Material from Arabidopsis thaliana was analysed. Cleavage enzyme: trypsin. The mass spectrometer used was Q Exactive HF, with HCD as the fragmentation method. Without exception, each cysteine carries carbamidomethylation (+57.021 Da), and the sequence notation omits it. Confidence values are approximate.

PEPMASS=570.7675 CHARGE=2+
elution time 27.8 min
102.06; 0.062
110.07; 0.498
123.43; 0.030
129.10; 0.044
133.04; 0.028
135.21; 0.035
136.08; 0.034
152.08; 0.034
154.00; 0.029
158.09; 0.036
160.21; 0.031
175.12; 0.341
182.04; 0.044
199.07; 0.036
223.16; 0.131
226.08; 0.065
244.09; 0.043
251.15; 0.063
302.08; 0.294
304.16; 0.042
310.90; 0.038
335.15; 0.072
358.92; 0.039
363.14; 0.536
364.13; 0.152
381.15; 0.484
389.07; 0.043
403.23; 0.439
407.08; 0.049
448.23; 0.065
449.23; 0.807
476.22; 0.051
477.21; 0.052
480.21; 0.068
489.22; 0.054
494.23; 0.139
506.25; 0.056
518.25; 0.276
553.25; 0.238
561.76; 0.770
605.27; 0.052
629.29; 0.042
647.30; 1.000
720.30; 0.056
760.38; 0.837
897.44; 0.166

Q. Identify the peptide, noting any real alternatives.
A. ENHIEDVER (very high)

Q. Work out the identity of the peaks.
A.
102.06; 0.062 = a1
110.07; 0.498 = imm(H)
123.43; 0.030 = unassigned
129.10; 0.044 = unassigned
133.04; 0.028 = unassigned
135.21; 0.035 = unassigned
136.08; 0.034 = unassigned
152.08; 0.034 = unassigned
154.00; 0.029 = unassigned
158.09; 0.036 = y1-NH3
160.21; 0.031 = unassigned
175.12; 0.341 = y1
182.04; 0.044 = unassigned
199.07; 0.036 = unassigned
223.16; 0.131 = HI-CO internal
226.08; 0.065 = b2-H2O
244.09; 0.043 = b2
251.15; 0.063 = HI internal
302.08; 0.294 = unassigned
304.16; 0.042 = y2
310.90; 0.038 = unassigned
335.15; 0.072 = unassigned
358.92; 0.039 = unassigned
363.14; 0.536 = b3-H2O
364.13; 0.152 = b3-NH3
381.15; 0.484 = b3
389.07; 0.043 = unassigned
403.23; 0.439 = y3
407.08; 0.049 = unassigned
448.23; 0.065 = unassigned
449.23; 0.807 = y7++
476.22; 0.051 = b4-H2O
477.21; 0.052 = b4-NH3
480.21; 0.068 = unassigned
489.22; 0.054 = unassigned
494.23; 0.139 = b4
506.25; 0.056 = y8++
518.25; 0.276 = y4
553.25; 0.238 = unassigned
561.76; 0.770 = precursor-H2O++
605.27; 0.052 = b5-H2O
629.29; 0.042 = y5-H2O
647.30; 1.000 = y5
720.30; 0.056 = b6-H2O
760.38; 0.837 = y6
897.44; 0.166 = y7